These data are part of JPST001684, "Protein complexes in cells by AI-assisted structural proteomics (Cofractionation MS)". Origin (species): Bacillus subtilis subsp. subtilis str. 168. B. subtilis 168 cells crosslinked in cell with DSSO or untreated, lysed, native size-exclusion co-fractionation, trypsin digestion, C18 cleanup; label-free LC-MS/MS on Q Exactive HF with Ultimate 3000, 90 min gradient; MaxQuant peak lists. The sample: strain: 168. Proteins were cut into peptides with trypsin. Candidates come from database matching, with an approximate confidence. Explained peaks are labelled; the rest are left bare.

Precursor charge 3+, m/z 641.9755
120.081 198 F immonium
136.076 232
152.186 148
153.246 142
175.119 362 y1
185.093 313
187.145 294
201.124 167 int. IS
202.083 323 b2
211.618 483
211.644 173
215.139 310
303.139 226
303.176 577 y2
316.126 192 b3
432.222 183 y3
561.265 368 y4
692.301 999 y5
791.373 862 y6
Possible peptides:
1. SNNFIEDISIVMEEQR: confident, 99%
Modifications: none
Elemental formula: C81H130N22O30S
Mass error: +0.1 ppm
Share of listed intensity explained: 65%
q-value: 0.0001
Protein match: Uncharacterized protein YydD (yydD, Q45598)
Position in protein: 365-380
Observed mass: 1922.905 Da
Residues the ladder does not order: S1-N2, F4-I10